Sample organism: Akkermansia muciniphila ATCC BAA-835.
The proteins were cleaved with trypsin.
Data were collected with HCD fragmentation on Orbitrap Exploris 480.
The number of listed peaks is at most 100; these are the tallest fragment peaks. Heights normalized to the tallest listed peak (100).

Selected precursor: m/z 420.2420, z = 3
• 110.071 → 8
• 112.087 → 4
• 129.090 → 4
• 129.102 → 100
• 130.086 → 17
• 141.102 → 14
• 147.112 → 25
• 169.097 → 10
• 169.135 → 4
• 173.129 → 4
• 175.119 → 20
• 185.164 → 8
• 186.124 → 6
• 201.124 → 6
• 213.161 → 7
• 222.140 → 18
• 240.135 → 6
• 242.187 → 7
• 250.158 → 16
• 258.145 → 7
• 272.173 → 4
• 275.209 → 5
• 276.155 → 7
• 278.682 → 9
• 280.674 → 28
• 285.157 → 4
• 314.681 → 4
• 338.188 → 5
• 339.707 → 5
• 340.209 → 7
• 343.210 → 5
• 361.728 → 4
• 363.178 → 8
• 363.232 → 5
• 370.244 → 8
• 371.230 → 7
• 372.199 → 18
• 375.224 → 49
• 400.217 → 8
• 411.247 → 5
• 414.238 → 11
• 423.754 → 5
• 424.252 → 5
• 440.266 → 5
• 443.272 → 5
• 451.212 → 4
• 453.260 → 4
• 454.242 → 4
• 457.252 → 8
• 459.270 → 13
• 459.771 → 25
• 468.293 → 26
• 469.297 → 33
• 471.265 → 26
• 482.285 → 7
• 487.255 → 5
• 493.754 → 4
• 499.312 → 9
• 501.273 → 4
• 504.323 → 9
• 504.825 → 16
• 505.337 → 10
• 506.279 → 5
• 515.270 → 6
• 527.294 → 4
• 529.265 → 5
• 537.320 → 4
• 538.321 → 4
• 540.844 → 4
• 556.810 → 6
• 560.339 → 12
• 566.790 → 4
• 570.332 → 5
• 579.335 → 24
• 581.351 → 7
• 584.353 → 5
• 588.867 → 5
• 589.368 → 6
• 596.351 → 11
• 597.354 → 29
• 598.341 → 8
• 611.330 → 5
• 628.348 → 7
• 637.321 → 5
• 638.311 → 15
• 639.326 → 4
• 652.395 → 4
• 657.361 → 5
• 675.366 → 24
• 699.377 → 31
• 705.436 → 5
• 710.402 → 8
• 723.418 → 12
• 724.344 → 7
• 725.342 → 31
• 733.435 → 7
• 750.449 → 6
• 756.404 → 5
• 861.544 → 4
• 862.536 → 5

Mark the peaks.
147.112 y1; 276.155 y2; 375.224 y3; 560.339 y5; 280.674 y5^2; 675.366 y6; 338.188 y6^2; 579.335 y10^2; 372.199 b3; 471.265 b4; 584.353 b5; 699.377 b6; 756.404 b7; 556.810 b10^2; 129.102 y1-H2O; 130.086 y1-NH3; 258.145 y2-H2O; 657.361 y6-H2O; 570.332 y10-H2O^2; 453.260 b4-H2O; 454.242 b4-NH3; 443.272 a4; 414.238 p-H2O^3; 400.217 int. DGKV; 112.087 Imm-R-NH3

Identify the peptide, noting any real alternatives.
TNRVIDGKVEK
Confidence: confident, 99%

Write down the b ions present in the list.
b3, b4, b5, b6, b7 and b10.

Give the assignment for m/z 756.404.
The peak at m/z 756.404 is assigned to b7, which represents the first 7 residues (TNRVIDG), charge 1+.

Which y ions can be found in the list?
y1, y2, y3, y5, y6 and y10.

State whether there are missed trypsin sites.
2 in total, after R3 and K8.